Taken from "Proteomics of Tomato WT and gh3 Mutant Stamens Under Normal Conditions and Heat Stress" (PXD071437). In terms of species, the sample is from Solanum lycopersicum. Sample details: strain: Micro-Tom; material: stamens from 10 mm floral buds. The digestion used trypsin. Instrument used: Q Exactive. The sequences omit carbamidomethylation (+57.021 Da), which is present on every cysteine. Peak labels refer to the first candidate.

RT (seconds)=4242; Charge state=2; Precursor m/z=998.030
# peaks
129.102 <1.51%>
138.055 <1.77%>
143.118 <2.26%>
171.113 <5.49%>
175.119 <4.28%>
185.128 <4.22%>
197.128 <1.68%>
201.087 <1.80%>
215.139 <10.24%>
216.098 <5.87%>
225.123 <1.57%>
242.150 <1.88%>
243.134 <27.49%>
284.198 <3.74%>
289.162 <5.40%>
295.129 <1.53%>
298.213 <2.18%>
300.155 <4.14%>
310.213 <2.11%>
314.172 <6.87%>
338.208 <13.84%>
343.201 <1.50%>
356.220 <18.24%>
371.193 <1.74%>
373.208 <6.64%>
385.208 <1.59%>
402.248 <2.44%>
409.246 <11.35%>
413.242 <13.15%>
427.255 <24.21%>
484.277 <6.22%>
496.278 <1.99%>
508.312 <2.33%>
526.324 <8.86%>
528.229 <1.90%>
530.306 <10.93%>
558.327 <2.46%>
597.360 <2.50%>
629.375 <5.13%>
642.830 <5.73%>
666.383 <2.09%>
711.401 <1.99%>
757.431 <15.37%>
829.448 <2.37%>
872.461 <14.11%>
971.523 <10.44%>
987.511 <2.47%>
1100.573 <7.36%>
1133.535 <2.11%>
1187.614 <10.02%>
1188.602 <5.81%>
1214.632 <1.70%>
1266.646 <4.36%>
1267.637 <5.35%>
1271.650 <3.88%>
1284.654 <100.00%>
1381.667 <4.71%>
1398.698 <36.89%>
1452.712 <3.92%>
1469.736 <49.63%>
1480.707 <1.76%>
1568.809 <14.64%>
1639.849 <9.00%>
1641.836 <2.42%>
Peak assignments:
| m/z | ion |
|---|---|
| 175.119 | y1 |
| 289.162 | y2 |
| 402.248 | y3 |
| 530.306 | y4 |
| 629.375 | y5 |
| 757.431 | y6 |
| 872.461 | y7 |
| 971.523 | y8 |
| 1100.573 | y9 |
| 1187.614 | y10 |
| 1284.654 | y11 |
| 642.830 | y11^2 |
| 1398.698 | y12 |
| 1469.736 | y13 |
| 1568.809 | y14 |
| 1639.849 | y15 |
| 243.134 | b2 |
| 356.220 | b3 |
| 427.255 | b4 |
| 526.324 | b5 |
| 597.360 | b6 |
| 711.401 | b7 |
| 1266.646 | y11-18 |
| 1267.637 | y11-17 |
| 1381.667 | y12-17 |
| 1452.712 | y13-17 |
| 225.123 | b2-18 |
| 338.208 | b3-18 |
| 409.246 | b4-18 |
| 508.312 | b5-18 |
| 215.139 | a2 |
| 143.118 | internal-AV-28 |
| 171.113 | internal-AV |
| 185.128 | internal-IA |
| 242.150 | internal-QL |
| 284.198 | internal-IAV |
| 298.213 | internal-LIA |
| 528.229 | internal-PSEVD |
Candidate sequences:
  ELIAVANPSEVDQVQLNR | 0.99
Explained intensity: 84% | Cleavages seen: 16 of 17 | Species: Solanum lycopersicum | Observed mass: 1994.045 Da